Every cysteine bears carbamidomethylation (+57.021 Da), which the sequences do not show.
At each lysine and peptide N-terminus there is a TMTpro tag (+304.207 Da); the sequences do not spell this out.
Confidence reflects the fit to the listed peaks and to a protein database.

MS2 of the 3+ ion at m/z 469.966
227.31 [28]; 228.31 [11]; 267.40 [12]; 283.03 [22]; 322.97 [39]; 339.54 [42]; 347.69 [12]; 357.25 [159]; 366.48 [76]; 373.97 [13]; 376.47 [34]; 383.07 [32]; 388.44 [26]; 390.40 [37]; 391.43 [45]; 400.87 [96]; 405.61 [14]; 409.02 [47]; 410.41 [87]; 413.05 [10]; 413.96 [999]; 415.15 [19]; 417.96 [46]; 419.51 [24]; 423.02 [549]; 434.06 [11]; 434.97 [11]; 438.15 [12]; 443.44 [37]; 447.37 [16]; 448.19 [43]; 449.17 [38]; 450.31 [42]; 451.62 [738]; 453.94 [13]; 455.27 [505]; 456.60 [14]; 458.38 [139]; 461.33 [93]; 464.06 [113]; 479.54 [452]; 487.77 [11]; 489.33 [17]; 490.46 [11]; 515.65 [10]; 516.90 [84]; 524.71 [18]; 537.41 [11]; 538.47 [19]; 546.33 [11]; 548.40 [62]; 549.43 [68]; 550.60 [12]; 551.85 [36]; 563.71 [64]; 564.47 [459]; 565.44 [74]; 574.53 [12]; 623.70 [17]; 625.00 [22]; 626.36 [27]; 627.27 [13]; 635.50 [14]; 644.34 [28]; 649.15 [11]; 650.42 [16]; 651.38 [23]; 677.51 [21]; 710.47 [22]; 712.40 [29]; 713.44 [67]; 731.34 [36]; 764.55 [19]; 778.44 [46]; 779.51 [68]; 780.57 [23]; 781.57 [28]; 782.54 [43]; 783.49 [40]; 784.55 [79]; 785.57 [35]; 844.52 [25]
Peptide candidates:
1. NPQSILK (tentative)
2. QPNSILK (doubtful)
Measured neutral mass: 1406.876 Da
Peak identities (best match):
- b4-H2O++, 357.25
- b5-H2O++, 413.96
- b5++, 423.02
- y1, 451.62
- prec-H2O+++, 464.06
- b6++, 479.54
- y2, 564.47
- y2 iso1, 565.44
- b3-H2O, 626.36
- b3-H2O iso1, 627.27
- b3, 644.34
- y3, 677.51
- b4, 731.34
- b5, 844.52

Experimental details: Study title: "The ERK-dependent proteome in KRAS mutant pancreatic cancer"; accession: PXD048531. The sample was obtained from Homo sapiens. The sample: material: cultured cells; health: pancreatic ductal adenocarcinoma (KRAS mutant); extract: total peptides (global proteome); multiplexed conditions: SCH772984 1 uM vs vehicle (DMSO), 1 h and 24 h; fraction: 15. Enzyme used for proteolysis: trypsin. MS2 spectra: CID, acquired on Orbitrap Fusion Lumos. Fragment tolerance: 0.5 m/z.